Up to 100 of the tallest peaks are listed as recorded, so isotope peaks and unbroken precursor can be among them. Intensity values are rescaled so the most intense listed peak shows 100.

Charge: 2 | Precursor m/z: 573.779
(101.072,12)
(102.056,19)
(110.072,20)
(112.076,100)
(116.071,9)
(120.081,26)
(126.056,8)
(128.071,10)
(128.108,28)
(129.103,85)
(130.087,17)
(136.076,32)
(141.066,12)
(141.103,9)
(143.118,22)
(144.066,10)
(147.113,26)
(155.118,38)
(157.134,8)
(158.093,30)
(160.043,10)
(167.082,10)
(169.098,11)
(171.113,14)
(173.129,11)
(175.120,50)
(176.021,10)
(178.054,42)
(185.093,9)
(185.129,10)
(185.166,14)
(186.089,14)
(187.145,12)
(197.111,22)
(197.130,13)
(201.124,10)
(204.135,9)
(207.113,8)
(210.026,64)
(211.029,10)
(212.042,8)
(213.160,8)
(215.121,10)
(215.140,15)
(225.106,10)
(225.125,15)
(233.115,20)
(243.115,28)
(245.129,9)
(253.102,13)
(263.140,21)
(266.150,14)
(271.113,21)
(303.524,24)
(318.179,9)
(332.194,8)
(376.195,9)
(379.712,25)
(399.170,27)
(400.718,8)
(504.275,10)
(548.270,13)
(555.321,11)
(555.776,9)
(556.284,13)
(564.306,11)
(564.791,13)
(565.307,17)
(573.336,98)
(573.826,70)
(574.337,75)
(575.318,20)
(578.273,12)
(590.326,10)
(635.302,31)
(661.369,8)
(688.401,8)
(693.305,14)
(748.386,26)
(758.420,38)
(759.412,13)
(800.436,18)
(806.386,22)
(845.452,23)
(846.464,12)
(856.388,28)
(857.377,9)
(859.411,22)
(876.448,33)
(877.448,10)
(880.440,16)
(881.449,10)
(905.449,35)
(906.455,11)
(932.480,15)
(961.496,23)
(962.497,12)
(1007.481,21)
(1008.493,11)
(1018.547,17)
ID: [Acetyl]-PMQLSTENGK
Est. probability: 99%
Modified residues: acetylation on the N-terminus
Chemical formula: C47H79N13O18S
Explained intensity: 26%
Neutral mass: 1145.543 Da
Explained peaks: 101.072: imm Q | 102.056: imm E | 112.076: a1 | 129.103: y1-18 | 130.087: y1-17 | 147.113: y1 | 204.135: y2 | 243.115: a2 | 253.102: b2-18 | 271.113: b2 | 318.179: y3 | 399.170: b3 | 548.270: y5 | 635.302: y6 | 748.386: y7 | 859.411: y8-17 | 876.448: y8 | 877.448: y8 iso1 | 1007.481: y9 | 1008.493: y9 iso1

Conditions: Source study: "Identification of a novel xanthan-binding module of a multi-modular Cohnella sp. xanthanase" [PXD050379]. Species: Cohnella sp. Protein cleavage by trypsin. Spectra were recorded on Q Exactive HF using HCD fragmentation.